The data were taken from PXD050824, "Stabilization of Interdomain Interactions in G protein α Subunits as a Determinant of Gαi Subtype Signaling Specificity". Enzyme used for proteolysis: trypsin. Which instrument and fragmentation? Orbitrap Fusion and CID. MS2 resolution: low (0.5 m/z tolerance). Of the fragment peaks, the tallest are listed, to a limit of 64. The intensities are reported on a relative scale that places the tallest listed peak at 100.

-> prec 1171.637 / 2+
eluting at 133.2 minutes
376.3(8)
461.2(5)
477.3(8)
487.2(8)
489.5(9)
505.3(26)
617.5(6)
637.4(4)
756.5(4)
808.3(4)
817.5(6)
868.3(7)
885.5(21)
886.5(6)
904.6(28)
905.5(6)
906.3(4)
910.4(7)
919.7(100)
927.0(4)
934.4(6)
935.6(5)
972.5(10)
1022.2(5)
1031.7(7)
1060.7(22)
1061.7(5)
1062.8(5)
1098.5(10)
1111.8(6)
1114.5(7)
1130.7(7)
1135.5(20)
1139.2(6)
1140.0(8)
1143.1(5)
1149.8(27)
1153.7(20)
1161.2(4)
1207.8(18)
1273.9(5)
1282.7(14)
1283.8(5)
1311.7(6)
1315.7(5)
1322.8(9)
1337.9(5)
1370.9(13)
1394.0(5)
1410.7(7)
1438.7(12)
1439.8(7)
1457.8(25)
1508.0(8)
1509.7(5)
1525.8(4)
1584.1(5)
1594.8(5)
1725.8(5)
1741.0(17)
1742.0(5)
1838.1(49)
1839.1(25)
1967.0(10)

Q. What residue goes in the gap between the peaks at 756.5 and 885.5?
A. The spacing comes out at 129.0. That corresponds to glutamate (E), residue mass 129.0.

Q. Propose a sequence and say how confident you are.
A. (tmt)-SSTPPGESYFGVSSLQLK(tmt) (near certain)

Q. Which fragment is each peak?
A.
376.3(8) none
461.2(5) none
477.3(8) a3
487.2(8) b3-H2O
489.5(9) y2
505.3(26) b3
617.5(6) y3
637.4(4) none
756.5(4) b6
808.3(4) none
817.5(6) y5
868.3(7) none
885.5(21) b7
886.5(6) none
904.6(28) y6
905.5(6) y6 isotope
906.3(4) none
910.4(7) none
919.7(100) y15^2+
927.0(4) none
934.4(6) none
935.6(5) none
972.5(10) b8
1022.2(5) none
1031.7(7) none
1060.7(22) y8
1061.7(5) y8 isotope
1062.8(5) none
1098.5(10) none
1111.8(6) none
1114.5(7) none
1130.7(7) none
1135.5(20) b9
1139.2(6) none
1140.0(8) none
1143.1(5) none
1149.8(27) none
1153.7(20) none
1161.2(4) none
1207.8(18) y9
1273.9(5) none
1282.7(14) b10
1283.8(5) b10 isotope
1311.7(6) a11
1315.7(5) none
1322.8(9) none
1337.9(5) none
1370.9(13) y10
1394.0(5) none
1410.7(7) a12
1438.7(12) b12
1439.8(7) none
1457.8(25) y11
1508.0(8) none
1509.7(5) none
1525.8(4) b13
1584.1(5) none
1594.8(5) b14-H2O
1725.8(5) b15
1741.0(17) y14
1742.0(5) y14 isotope
1838.1(49) y15
1839.1(25) y15 isotope
1967.0(10) b17

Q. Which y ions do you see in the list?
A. y2, y3, y5, y6, y8, y9, y10, y11, y14 and y15.

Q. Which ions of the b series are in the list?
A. b3, b6, b7, b8, b9, b10, b12, b13, b15 and b17.